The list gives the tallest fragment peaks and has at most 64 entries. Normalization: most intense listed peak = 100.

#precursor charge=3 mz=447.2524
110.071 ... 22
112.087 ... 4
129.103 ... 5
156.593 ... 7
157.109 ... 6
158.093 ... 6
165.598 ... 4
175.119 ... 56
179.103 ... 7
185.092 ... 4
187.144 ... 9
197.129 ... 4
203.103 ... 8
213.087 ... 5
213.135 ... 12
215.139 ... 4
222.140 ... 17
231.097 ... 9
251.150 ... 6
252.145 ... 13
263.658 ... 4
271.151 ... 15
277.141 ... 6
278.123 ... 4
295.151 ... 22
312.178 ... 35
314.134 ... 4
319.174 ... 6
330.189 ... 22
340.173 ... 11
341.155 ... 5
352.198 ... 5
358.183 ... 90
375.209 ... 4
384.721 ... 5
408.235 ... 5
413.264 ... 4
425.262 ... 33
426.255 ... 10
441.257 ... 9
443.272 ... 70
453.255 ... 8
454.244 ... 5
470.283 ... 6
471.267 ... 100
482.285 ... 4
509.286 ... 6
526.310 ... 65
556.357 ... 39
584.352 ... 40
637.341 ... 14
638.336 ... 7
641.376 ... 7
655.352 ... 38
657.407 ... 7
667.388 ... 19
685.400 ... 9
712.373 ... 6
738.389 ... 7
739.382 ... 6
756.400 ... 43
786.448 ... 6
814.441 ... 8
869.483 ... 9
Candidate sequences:
1. RNSILTETLHR (99%)
Formula: C56H98N20O18
Precursor neutral mass: 1338.735 Da
Order not fixed by the main ion series: R1-N2
Peak assignments: 110.071 (imm(H)), 112.087 (imm(R-NH3)), 156.593 (y2^2+), 157.109 (y1-H2O), 158.093 (y1-NH3), 175.119 (y1), 187.144 (internal LT-CO), 197.129 (internal LT-H2O), 203.103 (internal TE-CO), 213.087 (internal TE-H2O), 213.135 (y3^2+), 215.139 (internal LT), 231.097 (internal TE), 251.150 (internal LH), 263.658 (y4^2+), 271.151 (b2), 295.151 (y2-NH3), 312.178 (y2), 319.174 (y5-H2O^2+), 330.189 (a3), 340.173 (b3-H2O), 341.155 (b3-NH3), 352.198 (internal TLH), 358.183 (b3), 408.235 (y3-NH3), 425.262 (y3), 443.272 (a4), 453.255 (b4-H2O), 454.244 (b4-NH3), 471.267 (b4), 509.286 (y4-NH3), 526.310 (y4), 556.357 (a5), 584.352 (b5), 637.341 (y5-H2O), 655.352 (y5), 657.407 (a6), 667.388 (b6-H2O), 685.400 (b6), 738.389 (y6-H2O), 756.400 (y6), 786.448 (a7), 814.441 (b7), 869.483 (y7)

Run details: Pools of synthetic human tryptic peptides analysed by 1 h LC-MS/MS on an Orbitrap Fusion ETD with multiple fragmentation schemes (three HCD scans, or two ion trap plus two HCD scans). Experimental condition: run type: standard. Fragmentation mode: HCD. Sample: chemically synthesised peptides.